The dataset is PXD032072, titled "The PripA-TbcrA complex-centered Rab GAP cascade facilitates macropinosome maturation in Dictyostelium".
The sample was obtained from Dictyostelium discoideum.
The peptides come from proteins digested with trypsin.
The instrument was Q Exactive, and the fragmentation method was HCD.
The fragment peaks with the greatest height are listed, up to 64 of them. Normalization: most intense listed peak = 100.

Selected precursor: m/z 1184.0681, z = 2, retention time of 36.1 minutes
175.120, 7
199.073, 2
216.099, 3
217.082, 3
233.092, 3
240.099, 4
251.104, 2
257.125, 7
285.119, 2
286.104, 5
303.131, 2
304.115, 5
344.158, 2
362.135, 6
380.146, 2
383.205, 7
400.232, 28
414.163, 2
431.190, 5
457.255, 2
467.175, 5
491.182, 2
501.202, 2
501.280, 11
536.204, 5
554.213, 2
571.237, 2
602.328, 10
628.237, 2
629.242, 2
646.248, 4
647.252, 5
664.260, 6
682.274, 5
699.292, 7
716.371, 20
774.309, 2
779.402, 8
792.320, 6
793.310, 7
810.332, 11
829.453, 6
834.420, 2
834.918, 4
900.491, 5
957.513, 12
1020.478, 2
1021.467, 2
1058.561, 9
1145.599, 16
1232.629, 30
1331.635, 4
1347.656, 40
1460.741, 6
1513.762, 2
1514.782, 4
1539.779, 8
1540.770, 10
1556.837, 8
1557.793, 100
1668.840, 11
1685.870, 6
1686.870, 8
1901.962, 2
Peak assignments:
| m/z | ion |
|---|---|
| 175.120 | y1 +R |
| 400.232 | y3 +PQ |
| 501.280 | y4 +T |
| 602.328 | y5 +T |
| 716.371 | y6 +N |
| 829.453 | y7 +I |
| 900.491 | y8 +A |
| 957.513 | y9 +G |
| 1058.561 | y10 +T |
| 1145.599 | y11 +S |
| 1232.629 | y12 +S |
| 1347.656 | y13 +N[Deamidated] |
| 1460.741 | y14 +L |
| 1557.793 | y15 +P |
| 779.402 | y15^2 |
| 1685.870 | y16 +Q |
| 251.104 | b2 +YS |
| 380.146 | b3 +E |
| 467.175 | b4 +S |
| 554.213 | b5 +S |
| 682.274 | b6 +Q |
| 810.332 | b7 +Q |
| 1020.478 | b9 +PL |
| 383.205 | y3-NH3 |
| 1539.779 | y15-H2O |
| 1540.770 | y15-NH3 |
| 1668.840 | y16-NH3 |
| 834.420 | y16-H2O^2 |
| 834.918 | y16-NH3^2 |
| 233.092 | b2-H2O |
| 362.135 | b3-H2O |
| 536.204 | b5-H2O |
| 664.260 | b6-H2O |
| 792.320 | b7-H2O |
| 793.310 | b7-NH3 |
| 199.073 | int(SE-H2O) |
| 216.099 | int(SQ) |
| 217.082 | int(SE) |
| 257.125 | int(QQ) |
| 285.119 | int(SSQ-H2O) |
| 286.104 | int(SES-H2O) |
| 303.131 | int(SSQ) |
| 304.115 | int(SES) |
| 344.158 | int(SQQ) |
| 431.190 | int(SSQQ) |
| 1686.870 | y16 isotope |
Top hit: YSESSQQPLN[Deamidated]SSTGAINTTPQR
Conf.: 0.99
Other possibilities: none found
Elemental formula: C97H155N29O40; Monoisotopic mass: 2366.0986 Da; Precursor mass error: +9.7 ppm; Intensity explained: 89%; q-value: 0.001; Organism: Dictyostelium discoideum; Measured neutral mass: 2366.122 Da; Order taken from the database: Y1-S2, P20-Q21